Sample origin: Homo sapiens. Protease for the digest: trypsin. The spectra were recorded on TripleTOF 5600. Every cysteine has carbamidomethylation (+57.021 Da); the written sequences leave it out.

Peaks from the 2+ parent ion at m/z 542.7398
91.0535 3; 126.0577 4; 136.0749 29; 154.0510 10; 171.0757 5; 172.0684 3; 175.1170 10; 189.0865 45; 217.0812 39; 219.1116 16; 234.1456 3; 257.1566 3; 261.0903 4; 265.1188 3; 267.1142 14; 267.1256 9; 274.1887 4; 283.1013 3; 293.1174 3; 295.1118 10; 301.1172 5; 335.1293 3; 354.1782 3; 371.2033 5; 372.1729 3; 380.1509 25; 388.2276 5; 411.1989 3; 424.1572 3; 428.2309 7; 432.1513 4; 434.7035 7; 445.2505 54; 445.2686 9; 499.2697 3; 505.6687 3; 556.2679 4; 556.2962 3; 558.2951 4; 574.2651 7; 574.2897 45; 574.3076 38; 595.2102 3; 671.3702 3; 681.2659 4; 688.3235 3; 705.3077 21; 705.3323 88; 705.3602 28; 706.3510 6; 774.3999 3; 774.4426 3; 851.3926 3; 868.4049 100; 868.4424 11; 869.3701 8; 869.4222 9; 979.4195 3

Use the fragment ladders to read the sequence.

Precursor m/z 542.7398 at 2+ works out to 1083.465 Da neutral mass.

From a start of water plus a proton (19.018), the y ions read from the C-terminal end:
y1 175.1170: +156.0992 = R
y2 274.1887: +99.0717 = V
y3 388.2276: +114.0389 = N
y4 445.2505: +57.0229 = G
y5 574.2897: +129.0392 = E
y6 705.3323: +131.0426 = M
y7 868.4049: +163.0726 = Y
Subtracting the last y ion from MH+: 216.07 = tentatively D + T, or E + S, order unknown

b-ion ladder, read starting at the N-terminus, from a single proton (1.007):
b2 217.0812: +216.0739 = tentatively D + T, or E + S, order unknown
b3 380.1509: +163.0697 = Y

Together the steps give [216.0739]YMEGNVR, with each open stretch written as its mass.

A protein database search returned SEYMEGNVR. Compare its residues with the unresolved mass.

Gap 216.0739 -> SE (216.075)
The peptide's calculated mass is 1083.466 Da.

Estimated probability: 99%
Marked peaks: 136.0749: immonium Y | 175.1170: y(1) | 189.0865: a(2) | 217.0812: b(2) | 257.1566: y(2)-NH3 | 261.0903: int. ME | 267.1142: int. YM-CO | 274.1887: y(2) | 295.1118: int. YM | 371.2033: y(3)-NH3 | 380.1509: b(3) | 388.2276: y(3) | 428.2309: y(4)-NH3 | 432.1513: int. MEGN | 434.7035: y(7)²⁺ | 445.2505: y(4) | 574.2897: y(5) | 705.3323: y(6) | 868.4049: y(7) | 979.4195: y(8)-H2O